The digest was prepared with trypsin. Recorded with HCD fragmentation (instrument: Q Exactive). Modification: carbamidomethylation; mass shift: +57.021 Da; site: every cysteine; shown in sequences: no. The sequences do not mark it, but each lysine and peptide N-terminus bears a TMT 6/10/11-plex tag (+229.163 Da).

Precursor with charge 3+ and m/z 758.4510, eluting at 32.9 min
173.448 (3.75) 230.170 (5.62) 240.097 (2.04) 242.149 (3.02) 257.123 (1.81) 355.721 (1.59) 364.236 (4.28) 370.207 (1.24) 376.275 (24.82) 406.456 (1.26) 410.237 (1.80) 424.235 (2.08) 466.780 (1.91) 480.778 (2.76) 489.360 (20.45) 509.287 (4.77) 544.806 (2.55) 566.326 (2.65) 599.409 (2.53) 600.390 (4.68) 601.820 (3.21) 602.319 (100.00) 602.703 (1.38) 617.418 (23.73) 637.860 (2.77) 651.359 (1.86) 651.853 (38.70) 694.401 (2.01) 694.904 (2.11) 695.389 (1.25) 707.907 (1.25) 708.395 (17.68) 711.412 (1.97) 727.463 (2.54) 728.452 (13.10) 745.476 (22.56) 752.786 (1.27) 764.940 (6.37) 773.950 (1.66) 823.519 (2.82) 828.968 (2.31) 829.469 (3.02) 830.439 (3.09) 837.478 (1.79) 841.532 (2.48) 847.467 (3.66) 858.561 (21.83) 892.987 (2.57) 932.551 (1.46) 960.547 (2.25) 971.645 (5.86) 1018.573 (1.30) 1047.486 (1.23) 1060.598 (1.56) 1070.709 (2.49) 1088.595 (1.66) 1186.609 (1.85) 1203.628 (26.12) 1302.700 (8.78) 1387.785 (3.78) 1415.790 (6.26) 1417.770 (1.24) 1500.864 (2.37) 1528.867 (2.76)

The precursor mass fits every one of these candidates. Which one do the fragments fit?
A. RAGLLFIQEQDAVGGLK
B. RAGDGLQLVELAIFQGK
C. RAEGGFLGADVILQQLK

C: RAEGGFLGADVILQQLK.

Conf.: high
Peaks accounted for: 376.275 = y1 | 489.360 = y2 | 617.418 = y3 | 745.476 = y4 | 858.561 = y5 | 971.645 = y6 | 1070.709 = y7 | 847.467 = b6 | 424.235 = b6²⁺ | 960.547 = b7 | 480.778 = b7²⁺ | 509.287 = b8²⁺ | 1088.595 = b9 | 544.806 = b9²⁺ | 1203.628 = b10 | 602.319 = b10²⁺ | 1302.700 = b11 | 651.853 = b11²⁺ | 1415.790 = b12 | 708.395 = b12²⁺ | 1528.867 = b13 | 764.940 = b13²⁺ | 828.968 = b14²⁺ | 599.409 = y3-H2O | 600.390 = y3-NH3 | 727.463 = y4-H2O | 728.452 = y4-NH3 | 841.532 = y5-NH3 | 830.439 = b6-NH3 | 1186.609 = b10-NH3 | 932.551 = a7 | 1387.785 = a12 | 1500.864 = a13 | 242.149 = internal LQ | 257.123 = internal QQ | 370.207 = internal LQQ | 230.170 = tag ion | 829.469 = b14²⁺ 13C